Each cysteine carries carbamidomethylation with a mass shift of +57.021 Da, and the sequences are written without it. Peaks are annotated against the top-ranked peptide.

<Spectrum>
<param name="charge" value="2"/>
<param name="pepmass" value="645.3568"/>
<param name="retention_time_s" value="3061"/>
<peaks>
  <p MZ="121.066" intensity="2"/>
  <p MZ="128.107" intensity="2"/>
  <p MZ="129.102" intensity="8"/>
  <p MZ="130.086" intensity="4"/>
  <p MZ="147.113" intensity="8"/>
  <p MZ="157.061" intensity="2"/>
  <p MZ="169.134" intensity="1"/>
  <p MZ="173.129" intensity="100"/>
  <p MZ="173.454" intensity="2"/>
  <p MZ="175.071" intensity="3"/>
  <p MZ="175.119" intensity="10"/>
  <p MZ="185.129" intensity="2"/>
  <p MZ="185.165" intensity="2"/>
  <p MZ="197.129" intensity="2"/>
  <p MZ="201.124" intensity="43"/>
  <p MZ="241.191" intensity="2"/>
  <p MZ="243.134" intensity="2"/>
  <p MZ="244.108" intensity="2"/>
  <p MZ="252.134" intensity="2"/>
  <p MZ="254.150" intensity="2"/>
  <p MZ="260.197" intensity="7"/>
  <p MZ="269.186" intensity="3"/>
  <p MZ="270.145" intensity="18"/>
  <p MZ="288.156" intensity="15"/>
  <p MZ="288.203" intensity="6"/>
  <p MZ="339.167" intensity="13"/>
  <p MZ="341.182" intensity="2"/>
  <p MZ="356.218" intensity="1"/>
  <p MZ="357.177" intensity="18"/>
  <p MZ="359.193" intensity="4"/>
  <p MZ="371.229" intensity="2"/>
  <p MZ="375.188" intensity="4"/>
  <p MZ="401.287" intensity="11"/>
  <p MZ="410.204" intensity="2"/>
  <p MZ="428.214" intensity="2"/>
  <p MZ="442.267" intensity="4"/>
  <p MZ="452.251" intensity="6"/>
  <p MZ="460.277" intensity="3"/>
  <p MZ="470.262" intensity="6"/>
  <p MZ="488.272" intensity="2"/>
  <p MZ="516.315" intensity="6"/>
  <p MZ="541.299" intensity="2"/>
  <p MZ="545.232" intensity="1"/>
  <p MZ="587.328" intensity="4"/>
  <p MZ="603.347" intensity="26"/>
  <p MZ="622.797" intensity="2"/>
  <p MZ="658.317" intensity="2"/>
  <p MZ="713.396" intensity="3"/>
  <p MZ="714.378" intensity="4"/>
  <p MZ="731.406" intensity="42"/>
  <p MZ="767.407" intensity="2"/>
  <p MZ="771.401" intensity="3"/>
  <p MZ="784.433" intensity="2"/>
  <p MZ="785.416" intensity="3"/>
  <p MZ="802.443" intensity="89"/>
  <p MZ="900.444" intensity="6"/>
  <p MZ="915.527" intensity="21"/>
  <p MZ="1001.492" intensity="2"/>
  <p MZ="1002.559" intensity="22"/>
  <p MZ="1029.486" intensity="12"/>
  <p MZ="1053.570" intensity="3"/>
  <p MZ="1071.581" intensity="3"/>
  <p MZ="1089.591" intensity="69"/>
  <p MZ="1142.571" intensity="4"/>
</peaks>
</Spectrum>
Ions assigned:
- y1 +R, 175.119
- y2 +L, 288.203
- y3 +I, 401.287
- y4 +D, 516.315
- y5 +S, 603.347
- y6 +Q, 731.406
- y7 +A, 802.443
- y8 +L, 915.527
- y9 +S, 1002.559
- y10 +S, 1089.591
- b2 +SI, 201.124
- b3 +S, 288.156
- b4 +S, 375.188
- b5 +L, 488.272
- y6-H2O, 713.396
- y6-NH3, 714.378
- y7-H2O, 784.433
- y7-NH3, 785.416
- y10-H2O, 1071.581
- b3-H2O, 270.145
- b4-H2O, 357.177
- b5-H2O, 470.262
- b6-H2O, 541.299
- a2, 173.129
- a5, 460.277
- int(SS-H2O), 157.061
- int(SS), 175.071
- int(LA), 185.129
- int(SSLA), 359.193
Sequence: SISSLAQSDILR (prob. 0.99)
Precursor mass error: +0.3 ppm; Matched intensity: 82%; Bond coverage: 10 of 11; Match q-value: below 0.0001; From protein: Highly acidic protein (SMUL_0566, A0AA86AJJ5); Protein's organism: Sulfurospirillum multivorans; Measured neutral mass: 1288.699 Da
Further peaks fit a co-eluting peptide: DASRDLLEELK (2+), giving y1 147.113, y2 260.197, b5 545.232, b6 658.317, b7 771.401, b8 900.444, b9 1029.486, b10 1142.571

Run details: The study covers Sulfurospirillum multivorans and Sulfurospirillum cavolei NBRC 109482. The sample: material: cells; extract: crude extract, short SDS gel cleanup. The digesting enzyme was trypsin. How were the spectra acquired? On Orbitrap Fusion, using HCD.